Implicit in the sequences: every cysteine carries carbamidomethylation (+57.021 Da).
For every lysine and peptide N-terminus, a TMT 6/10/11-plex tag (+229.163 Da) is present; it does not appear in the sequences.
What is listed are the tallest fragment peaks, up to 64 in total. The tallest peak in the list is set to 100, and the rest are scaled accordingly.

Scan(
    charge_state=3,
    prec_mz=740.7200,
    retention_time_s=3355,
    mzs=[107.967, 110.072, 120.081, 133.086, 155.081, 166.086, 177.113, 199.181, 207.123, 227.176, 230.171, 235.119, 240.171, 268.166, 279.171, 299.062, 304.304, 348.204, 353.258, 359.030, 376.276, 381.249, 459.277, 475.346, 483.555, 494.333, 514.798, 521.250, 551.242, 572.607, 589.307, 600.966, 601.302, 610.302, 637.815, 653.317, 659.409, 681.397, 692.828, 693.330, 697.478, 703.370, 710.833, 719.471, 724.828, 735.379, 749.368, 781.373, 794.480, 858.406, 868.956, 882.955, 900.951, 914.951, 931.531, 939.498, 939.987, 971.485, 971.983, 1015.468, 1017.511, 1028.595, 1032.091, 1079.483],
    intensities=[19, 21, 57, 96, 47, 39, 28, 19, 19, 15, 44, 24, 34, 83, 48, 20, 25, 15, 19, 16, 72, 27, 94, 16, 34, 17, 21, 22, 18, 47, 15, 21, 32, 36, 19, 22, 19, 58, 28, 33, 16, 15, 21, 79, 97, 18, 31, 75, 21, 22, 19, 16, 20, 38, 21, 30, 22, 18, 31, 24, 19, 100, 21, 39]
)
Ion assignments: none made
Shortlist: unidentified

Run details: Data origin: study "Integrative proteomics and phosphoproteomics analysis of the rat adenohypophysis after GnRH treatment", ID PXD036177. Sample species: Rattus norvegicus. Proteolysis: trypsin. The instrument in this experiment was Q Exactive HF; ions were fragmented by HCD.